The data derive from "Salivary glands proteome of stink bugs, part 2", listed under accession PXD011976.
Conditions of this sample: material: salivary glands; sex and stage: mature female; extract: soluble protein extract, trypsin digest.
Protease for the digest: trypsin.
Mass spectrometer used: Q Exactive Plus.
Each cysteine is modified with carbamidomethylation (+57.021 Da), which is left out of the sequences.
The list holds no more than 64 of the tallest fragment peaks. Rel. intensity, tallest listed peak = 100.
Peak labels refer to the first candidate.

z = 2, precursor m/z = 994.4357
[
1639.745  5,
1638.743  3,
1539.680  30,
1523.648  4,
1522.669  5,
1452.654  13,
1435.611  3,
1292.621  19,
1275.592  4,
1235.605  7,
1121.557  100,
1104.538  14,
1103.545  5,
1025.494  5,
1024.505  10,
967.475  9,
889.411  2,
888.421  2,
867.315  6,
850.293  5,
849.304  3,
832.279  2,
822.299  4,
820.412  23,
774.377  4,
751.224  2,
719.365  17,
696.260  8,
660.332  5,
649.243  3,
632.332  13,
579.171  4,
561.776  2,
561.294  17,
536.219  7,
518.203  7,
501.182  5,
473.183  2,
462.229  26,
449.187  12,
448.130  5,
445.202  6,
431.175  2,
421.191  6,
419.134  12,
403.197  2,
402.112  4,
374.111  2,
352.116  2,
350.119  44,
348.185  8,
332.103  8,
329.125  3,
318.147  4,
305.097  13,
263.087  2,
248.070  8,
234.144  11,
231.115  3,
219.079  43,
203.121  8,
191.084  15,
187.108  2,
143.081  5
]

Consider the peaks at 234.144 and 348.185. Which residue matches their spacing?
Peak-to-peak difference 114.041; matches asparagine (N), residue mass 114.043.

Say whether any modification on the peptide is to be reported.
No reportable modification.

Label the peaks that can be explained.
y2	234.144
y3	348.185
y4	462.229
y5	561.294
y6	632.332
y7	719.365
y8	820.412
y9	967.475
y10	1024.505
y11	1121.557
y12	1235.605
y13	1292.621
y14	1452.654
y15	1539.680
y16	1638.743
b2	219.079
b3	350.119
b4	449.187
b5	536.219
b8	867.315
y4-NH3	445.202
y11-H2O	1103.545
y11-NH3	1104.538
y13-NH3	1275.592
y14-NH3	1435.611
y15-NH3	1522.669
b4-H2O	431.175
b5-H2O	518.203
b8-H2O	849.304
b8-NH3	850.293
a2	191.084
a4	421.191
int(VS)	187.108
int(MV-CO)	203.121
int(MV)	231.115
int(SC)	248.070
int(MM)	263.087
int(MVS)	318.147
int(CGN)	332.103
int(PGFT)	403.197
int(SCGN)	419.134
y16 isotope	1639.745

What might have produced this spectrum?
#1 SMMVSCGNPGFTSAVNNSK | 99%